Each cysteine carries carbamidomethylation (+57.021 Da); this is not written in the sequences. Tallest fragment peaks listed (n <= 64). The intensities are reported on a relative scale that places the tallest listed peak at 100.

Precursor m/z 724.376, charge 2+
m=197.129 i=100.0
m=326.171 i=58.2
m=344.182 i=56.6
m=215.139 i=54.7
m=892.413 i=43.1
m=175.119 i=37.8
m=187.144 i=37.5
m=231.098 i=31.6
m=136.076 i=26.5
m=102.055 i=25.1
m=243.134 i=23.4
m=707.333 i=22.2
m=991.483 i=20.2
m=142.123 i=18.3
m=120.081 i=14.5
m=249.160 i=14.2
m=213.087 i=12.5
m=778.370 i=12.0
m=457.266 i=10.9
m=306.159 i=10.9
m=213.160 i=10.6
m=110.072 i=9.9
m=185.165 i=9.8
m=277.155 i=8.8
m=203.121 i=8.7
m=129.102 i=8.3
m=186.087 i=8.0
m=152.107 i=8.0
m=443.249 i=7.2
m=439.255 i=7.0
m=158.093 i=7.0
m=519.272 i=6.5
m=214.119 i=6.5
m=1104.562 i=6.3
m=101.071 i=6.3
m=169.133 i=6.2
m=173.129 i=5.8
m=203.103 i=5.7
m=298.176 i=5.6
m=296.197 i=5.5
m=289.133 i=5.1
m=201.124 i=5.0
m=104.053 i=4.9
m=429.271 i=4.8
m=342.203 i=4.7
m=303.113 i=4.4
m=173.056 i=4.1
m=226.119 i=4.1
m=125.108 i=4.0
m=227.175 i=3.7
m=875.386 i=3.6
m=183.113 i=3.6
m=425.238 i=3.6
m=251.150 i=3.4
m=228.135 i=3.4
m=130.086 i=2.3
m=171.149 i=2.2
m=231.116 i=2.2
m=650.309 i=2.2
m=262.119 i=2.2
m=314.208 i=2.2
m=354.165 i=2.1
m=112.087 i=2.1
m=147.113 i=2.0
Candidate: LTELVNAGMNVMR, confident
PTMs: none | Formula: C60H106N18O19S2 | Matched intensity: 78% | Bond coverage: 10 of 12 | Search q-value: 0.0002 | Source protein: Pyruvate kinase (pykF, A0A289G957)
Fragment assignments:
102.055 imm E
104.053 imm M
112.087 imm R-NH3
158.093 y1-NH3+
175.119 y1+
185.165 int(LV-CO)
186.087 int(NA)
187.144 a2+
197.129 b2-H2O+
203.103 int(TE-CO)
203.121 int(VM-CO)
213.087 int(TE-H2O)
213.160 int(LV)
214.119 int(VN)
215.139 b2+
231.098 int(TE)
231.116 int(VM)
243.134 int(EL)
289.133 y2-NH3+
303.113 int(GMN)
306.159 y2+
326.171 b3-H2O+
342.203 int(ELV)
344.182 b3+
429.271 a4+
439.255 b4-H2O+
443.249 int(TELV)
457.266 b4+
519.272 y4+
650.309 y5+
707.333 y6+
778.370 y7+
875.386 y8-NH3+
892.413 y8+
991.483 y9+
1104.562 y10+

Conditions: Biological source: Vibrio anguillarum. Enzyme used for proteolysis: trypsin. The instrument was Q Exactive, and the fragmentation method was HCD.